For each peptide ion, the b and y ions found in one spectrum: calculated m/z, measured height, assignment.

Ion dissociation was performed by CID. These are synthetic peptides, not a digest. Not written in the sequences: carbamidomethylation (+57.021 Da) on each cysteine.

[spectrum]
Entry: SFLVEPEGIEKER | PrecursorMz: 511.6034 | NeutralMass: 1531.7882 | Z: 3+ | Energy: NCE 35
(235.108,150) (b2+),(348.192,90) (b3+),(447.260,40) (b4+),
(479.254,80) (y8++),(543.775,190) (y9++),(576.303,10) (b5+),
(593.309,470) (y10++),(649.851,999) (y11++)

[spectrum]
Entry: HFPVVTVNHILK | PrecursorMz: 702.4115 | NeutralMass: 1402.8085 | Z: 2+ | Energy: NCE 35
(285.135,320) (b2+),(516.275,20) (b9++),(560.348,40) (y10++),
(572.817,30) (b10++),(580.324,20) (b5+),(624.383,20) (y5+),
(629.359,50) (b11++),(633.882,170) (y11++),(681.372,20) (b6+),
(723.451,10) (y6+),(824.499,50) (y7+),(923.567,30) (y8+),
(1022.636,10) (y9+),(1119.688,999) (y10+),(1144.626,30) (b10+),
(1266.757,20) (y11+)

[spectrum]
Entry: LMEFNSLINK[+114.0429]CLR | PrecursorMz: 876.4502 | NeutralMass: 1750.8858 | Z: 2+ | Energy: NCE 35
(288.203,30) (y2+),(374.174,70) (b3+),(448.234,270) (y3+),
(459.253,10) (y6++),(515.795,10) (y7++),(521.243,40) (b4+),
(559.311,30) (y8++),(616.332,50) (y9++),(635.286,60) (b5+),
(690.372,480) (y4+),(722.318,50) (b6+),(754.388,130) (y11++),
(789.394,20) (b12++),(804.414,999) (y5+),(819.908,390) (y12++),
(835.402,70) (b7+),(917.499,599) (y6+),(948.486,70) (b8+),
(1030.583,250) (y7+),(1062.529,30) (b9+),(1117.615,320) (y8+),
(1231.658,230) (y9+),(1304.667,90) (b10+),(1378.726,80) (y10+),
(1464.697,20) (b11+),(1507.769,30) (y11+),(1577.781,60) (b12+)